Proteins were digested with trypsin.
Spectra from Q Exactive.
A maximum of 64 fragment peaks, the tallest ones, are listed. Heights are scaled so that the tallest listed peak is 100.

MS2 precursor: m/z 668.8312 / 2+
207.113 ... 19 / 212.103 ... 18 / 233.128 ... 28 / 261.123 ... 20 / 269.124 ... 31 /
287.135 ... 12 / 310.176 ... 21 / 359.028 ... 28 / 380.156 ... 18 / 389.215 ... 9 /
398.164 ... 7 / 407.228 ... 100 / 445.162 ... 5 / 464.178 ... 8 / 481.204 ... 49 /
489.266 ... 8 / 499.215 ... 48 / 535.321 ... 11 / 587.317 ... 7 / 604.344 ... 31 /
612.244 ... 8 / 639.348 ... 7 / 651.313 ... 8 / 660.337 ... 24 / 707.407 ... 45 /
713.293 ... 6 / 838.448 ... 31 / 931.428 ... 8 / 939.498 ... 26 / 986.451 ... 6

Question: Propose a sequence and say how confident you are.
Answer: [Gln->pyro-Glu]-QGTQTMTAKPYK
Certainty: 0.99

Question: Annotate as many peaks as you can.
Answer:
y2+: 310.176
y3+: 407.228
y4+: 535.321
y6+: 707.407
y7+: 838.448
y8+: 939.498
b4+: 398.164
b5+: 499.215
y3-H2O+: 389.215
b4-H2O+: 380.156
b5-H2O+: 481.204
b6-H2O+: 612.244
b7-H2O+: 713.293
int(PY-CO): 233.128
int(PY): 261.123
int(GTQ-H2O): 269.124
int(GTQ): 287.135

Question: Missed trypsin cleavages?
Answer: None.

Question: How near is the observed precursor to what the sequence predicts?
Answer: We calculate m/z 668.8319, so the error is -1.1 ppm.